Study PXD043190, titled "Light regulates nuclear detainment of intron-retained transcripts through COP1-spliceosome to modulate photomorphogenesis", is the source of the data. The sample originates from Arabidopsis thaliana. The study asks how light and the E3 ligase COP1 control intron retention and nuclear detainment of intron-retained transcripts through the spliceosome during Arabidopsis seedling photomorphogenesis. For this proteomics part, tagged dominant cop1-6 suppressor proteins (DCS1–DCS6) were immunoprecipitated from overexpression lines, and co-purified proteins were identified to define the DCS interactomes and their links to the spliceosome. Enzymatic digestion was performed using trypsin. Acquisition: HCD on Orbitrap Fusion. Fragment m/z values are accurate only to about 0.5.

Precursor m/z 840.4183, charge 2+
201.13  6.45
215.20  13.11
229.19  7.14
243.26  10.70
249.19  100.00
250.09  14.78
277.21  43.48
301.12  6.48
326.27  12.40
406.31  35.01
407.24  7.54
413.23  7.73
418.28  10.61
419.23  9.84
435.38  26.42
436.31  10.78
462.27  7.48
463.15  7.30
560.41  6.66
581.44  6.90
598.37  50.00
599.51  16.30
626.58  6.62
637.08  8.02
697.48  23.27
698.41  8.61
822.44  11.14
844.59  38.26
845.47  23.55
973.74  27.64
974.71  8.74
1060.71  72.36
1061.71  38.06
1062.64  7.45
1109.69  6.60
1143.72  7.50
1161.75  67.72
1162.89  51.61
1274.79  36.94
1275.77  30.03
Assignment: YIELTSEFVYPYR (secure)
Modifications: none | Chemical formula: C81H114N16O23 | Cleavages seen: 9 of 12 | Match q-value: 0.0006 | Observed mass: 1678.822 Da | Residues whose order the peaks leave open: Y1-I2, P11-R13
Ion assignments:
y3+: 435.38
y4+: 598.37
y5+: 697.48
y6+: 844.59
y7+: 973.74
y8+: 1060.71
y9+: 1161.75
y10+: 1274.79
b2+: 277.21
b3+: 406.31
y3-NH3+: 418.28
y9-H2O+: 1143.72
a2+: 249.19
b3+ isotope: 407.24
y3+ isotope: 436.31
y4+ isotope: 599.51
y5+ isotope: 698.41
y6+ isotope: 845.47
y7+ isotope: 974.71
y8+ isotope: 1061.71
y9+ isotope: 1162.89
y10+ isotope: 1275.77